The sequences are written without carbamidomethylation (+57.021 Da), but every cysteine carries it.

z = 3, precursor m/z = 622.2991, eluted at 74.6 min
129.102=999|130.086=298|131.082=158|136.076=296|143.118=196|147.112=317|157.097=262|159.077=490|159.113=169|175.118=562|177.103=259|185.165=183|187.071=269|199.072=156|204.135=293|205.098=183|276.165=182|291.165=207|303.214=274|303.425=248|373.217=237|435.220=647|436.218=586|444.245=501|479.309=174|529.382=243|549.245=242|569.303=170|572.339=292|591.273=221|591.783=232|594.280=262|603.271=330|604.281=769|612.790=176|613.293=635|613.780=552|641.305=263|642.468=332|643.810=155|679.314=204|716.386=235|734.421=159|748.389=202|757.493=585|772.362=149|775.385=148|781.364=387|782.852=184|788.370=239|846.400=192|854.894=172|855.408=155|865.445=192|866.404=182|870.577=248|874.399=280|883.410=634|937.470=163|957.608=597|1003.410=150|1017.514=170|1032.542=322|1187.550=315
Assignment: VGFGFAAGGSEFGSKPAEK + a sodium ion in place of a proton (+21.982 Da) (site open) - 0.90
Protein's organism: Bacillus atrophaeus | Observed mass: 1863.875 Da
Peaks accounted for: [(129.102, "a2"), (883.410, "y18(2+)"), (444.245, "y4"), (781.364, "y16(2+)"), (147.112, "y1"), (130.086, "y1-NH3"), (572.339, "y5"), (874.399, "y18-H2O(2+)"), (157.097, "b2"), (716.386, "y7"), (679.314, "y14(2+)"), (854.894, "y17(2+)"), (643.810, "y13(2+)"), (772.362, "y16-H2O(2+)")]

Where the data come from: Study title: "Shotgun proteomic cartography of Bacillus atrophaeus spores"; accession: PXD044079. Taxonomy: Bacillus atrophaeus ATCC 9372. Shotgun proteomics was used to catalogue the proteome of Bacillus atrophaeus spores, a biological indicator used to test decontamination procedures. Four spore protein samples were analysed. Sample conditions: strain: ATCC 9372; material: spores; extract: SDS-PAGE single band, trypsin digest. Enzyme: trypsin. What were the spectra measured on? Q Exactive HF.